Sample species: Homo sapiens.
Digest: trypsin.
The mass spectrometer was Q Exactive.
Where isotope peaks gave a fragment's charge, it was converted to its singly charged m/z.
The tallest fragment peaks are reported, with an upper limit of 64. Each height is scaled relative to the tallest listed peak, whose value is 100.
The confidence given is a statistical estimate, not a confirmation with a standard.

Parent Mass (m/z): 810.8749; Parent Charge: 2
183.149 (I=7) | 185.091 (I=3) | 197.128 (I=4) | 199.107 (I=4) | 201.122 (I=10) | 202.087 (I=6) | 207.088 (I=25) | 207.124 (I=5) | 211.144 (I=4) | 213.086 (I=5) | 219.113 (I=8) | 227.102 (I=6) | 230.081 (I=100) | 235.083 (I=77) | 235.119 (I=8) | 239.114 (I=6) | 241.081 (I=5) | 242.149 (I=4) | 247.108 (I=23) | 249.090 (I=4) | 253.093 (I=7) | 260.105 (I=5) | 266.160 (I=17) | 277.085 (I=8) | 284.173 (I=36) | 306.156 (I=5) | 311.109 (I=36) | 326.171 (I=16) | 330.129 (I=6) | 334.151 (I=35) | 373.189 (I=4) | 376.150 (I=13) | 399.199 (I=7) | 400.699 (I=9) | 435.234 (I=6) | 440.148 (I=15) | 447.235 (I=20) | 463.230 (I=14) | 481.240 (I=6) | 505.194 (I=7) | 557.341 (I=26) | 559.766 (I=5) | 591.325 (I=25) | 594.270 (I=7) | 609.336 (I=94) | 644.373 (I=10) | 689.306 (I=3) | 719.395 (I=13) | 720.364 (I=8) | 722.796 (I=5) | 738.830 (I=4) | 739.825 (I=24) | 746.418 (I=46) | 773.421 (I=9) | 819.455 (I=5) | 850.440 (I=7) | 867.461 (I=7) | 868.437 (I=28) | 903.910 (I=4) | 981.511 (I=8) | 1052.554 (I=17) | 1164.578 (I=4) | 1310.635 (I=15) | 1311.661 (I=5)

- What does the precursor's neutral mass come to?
  First m/z − 1.00728, then × 2: 1619.735 Da.

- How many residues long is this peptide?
  Residue count: 13.

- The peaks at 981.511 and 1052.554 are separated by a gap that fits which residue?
  The residue matching the gap of 71.043 is alanine (A), residue mass 71.037.

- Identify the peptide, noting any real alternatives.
  * YM(+15.99)EEAIMQPLDHK (confidence 0.99)

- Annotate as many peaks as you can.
  609.336 (y5); 311.109 (b2); 284.173 (y2); 868.437 (y7); 591.325 (y5-H2O); 247.108 (b2-CH4SO); 1052.554 (y9); 266.160 (y2-H2O); 326.171 (int(PLD)); 440.148 (b3); 1310.635 (y11); 463.230 (int(PLDH)); 376.150 (b3-CH4SO); 719.395 (y6-H2O); 981.511 (y8); 720.364 (y6-NH3); 505.194 (b4-CH4SO); 399.199 (y3); 330.129 (int(EEA)); 373.189 (int(IMQ)); 1164.578 (y10-NH3)

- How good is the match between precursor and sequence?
  The error is +1.8 ppm relative to the theoretical m/z of 810.8735.

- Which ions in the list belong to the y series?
  y2, y3, y5, y7, y8, y9 and y11.

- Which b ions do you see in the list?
  b2 and b3.